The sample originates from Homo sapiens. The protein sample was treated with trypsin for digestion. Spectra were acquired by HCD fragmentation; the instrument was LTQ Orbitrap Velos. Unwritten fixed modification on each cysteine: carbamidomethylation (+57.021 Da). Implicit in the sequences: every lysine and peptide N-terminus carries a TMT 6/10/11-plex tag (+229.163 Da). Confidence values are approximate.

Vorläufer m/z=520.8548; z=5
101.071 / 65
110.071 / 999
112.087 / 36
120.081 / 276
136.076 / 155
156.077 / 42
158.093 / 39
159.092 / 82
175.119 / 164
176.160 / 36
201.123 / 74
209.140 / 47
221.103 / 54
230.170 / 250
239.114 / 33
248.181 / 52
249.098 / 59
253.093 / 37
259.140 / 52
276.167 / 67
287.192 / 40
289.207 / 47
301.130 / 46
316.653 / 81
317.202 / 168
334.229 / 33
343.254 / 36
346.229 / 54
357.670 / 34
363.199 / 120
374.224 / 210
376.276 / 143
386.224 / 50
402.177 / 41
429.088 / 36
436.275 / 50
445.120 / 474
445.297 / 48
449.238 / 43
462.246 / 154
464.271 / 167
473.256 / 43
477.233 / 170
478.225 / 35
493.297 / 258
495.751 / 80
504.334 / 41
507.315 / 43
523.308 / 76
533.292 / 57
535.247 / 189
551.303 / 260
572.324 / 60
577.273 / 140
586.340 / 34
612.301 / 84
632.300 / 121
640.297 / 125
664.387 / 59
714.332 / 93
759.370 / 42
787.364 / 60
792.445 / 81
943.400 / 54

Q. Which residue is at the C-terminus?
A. Arginine, i.e. R.

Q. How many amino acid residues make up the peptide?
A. Peptide length = 19 residues.

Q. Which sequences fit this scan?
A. SFSIQHTYHVDINDHDWTR, probability 0.99

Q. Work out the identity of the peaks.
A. 101.071: Imm-Q; 110.071: Imm-H; 112.087: Imm-R-NH3; 120.081: Imm-F; 136.076: Imm-Y; 158.093: y1-NH3; 159.092: Imm-W; 175.119: y1; 201.123: SI internal; 221.103: HT-H2O internal; 230.170: intact tag; 239.114: HT internal; 253.093: DH internal; 259.140: y2-NH3; 276.167: y2; 289.207: a1; 301.130: YH internal; 317.202: b1; 357.670: y5 2+; 402.177: HTY internal; 436.275: a2; 462.246: y3; 464.271: b2; 523.308: a3; 533.292: b3-H2O; 551.303: b3; 577.273: y4; 664.387: b4; 714.332: y5; 792.445: b5; 943.400: y7

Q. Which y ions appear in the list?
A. y1, y2, y3, y4, y5 and y7.

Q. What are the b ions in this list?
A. b1, b2, b3, b4 and b5.

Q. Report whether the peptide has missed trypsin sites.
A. Missed sites: 0.